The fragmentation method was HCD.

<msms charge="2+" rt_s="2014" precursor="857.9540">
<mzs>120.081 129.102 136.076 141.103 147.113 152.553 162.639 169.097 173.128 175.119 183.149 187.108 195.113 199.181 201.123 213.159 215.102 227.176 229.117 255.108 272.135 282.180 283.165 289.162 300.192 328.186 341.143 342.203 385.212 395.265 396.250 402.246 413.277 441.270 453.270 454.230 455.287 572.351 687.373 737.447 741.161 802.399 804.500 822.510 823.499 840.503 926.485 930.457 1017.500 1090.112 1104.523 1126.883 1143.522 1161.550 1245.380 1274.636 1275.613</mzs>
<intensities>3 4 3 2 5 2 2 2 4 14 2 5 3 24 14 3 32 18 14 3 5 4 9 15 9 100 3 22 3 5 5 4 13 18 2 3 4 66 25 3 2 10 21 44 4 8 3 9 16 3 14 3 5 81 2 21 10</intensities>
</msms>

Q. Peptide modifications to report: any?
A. None to report.

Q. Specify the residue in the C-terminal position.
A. Arginine, symbol R.

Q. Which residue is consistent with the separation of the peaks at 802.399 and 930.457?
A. The match is glutamine (Q): gap 128.058, residue mass 128.059.

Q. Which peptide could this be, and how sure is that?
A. VDLLIGSSQDDGLINR
How sure: high, 99%

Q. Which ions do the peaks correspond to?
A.
175.12: y1+
187.11: a2+
199.18: int LL-CO
201.12: int DL-CO
215.10: b2+
227.18: int LL
229.12: int DL
272.14: y2-NH3+
289.16: y2+
300.19: a3+
328.19: b3+
342.20: int DLL
402.25: y3+
413.28: a4+
441.27: b4+
455.29: int DLLI
572.35: y5+
687.37: y6+
802.40: y7+
930.46: y8+
1017.50: y9+
1104.52: y10+
1161.55: y11+
1274.64: y12+

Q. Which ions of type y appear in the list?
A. y1, y2, y3, y5, y6, y7, y8, y9, y10, y11 and y12.